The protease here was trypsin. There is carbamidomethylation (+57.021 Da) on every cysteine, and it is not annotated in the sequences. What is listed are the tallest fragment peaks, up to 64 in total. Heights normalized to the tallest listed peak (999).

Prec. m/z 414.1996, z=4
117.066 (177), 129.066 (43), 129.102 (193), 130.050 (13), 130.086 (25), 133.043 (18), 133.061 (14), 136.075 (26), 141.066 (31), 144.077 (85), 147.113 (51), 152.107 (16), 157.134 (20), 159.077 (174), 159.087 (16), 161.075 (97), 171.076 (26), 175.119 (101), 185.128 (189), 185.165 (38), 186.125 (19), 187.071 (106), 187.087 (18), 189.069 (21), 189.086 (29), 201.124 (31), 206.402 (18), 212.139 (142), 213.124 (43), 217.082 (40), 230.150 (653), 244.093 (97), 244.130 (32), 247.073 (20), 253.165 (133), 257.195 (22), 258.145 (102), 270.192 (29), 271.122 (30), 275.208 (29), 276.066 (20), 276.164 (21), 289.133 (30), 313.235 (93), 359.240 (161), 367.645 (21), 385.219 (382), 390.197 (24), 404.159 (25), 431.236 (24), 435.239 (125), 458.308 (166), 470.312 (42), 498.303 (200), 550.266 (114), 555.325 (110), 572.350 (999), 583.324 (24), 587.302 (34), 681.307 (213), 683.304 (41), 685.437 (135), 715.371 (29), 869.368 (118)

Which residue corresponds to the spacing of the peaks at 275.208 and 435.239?
The gap equals 160.031 and corresponds to cysteine (C) with carbamidomethylation, which has a residue mass of 160.031.

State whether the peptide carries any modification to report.
No, nothing to report.

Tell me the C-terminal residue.
Lysine, symbol K.

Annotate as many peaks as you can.
385.219 = b3; 681.307 = y5; 498.303 = b4; 129.102 = y1-H2O; 253.165 = b2-NH3; 435.239 = y3; 869.368 = y7; 550.266 = y4; 244.093 = DAG internal; 147.113 = y1; 470.312 = a4; 275.208 = y2; 270.192 = b2; 404.159 = DCK internal; 130.086 = y1-NH3; 257.195 = y2-H2O; 133.043 = immonium C(cam)

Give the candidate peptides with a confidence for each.
LRDLTDAGMMDCKK
Confidence: 0.99
Competing matches: none

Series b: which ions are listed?
b2, b3 and b4.

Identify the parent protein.
Elongation factor Ts (tsf, P55975, Helicobacter pylori), residues 12 to 25.

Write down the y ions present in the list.
y1, y2, y3, y4, y5 and y7.